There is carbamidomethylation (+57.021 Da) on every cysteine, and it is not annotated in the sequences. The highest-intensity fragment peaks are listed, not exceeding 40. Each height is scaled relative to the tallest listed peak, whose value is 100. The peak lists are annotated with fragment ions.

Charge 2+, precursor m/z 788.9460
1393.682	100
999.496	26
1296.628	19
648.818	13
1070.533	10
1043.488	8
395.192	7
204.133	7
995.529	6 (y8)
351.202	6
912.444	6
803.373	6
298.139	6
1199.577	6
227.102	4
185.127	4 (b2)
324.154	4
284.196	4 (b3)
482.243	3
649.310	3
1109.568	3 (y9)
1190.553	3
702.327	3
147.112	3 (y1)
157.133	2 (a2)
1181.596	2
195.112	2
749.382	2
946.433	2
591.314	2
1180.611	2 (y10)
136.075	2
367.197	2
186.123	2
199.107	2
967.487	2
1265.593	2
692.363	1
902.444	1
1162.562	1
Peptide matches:
#1 ALVLANPEVSLWHK	fairly confident, 90%
Chemical formula: C74H117N19O19; Calculated monoisotopic mass: 1575.8773 Da; Error: +0.1 ppm; Explained intensity: 8%; Bonds covered: 6 of 13; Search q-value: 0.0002; Source protein: Midasin (Mdn1, A2ANY6)

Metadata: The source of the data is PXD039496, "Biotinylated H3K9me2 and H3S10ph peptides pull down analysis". Organism(s): Mus musculus. The sample: strain: EGFP-SSC cell line; material: spermatogonial stem cell lysate; time: 48 h differentiation co-culture; extract: biotin-streptavidin peptide pull-down, on-bead digest. Enzymatic digestion was performed using trypsin. Mass spectrometer: Orbitrap Fusion Lumos. These are deconvoluted peaks, so an ion of higher charge, the precursor included, can appear at its 1+ m/z.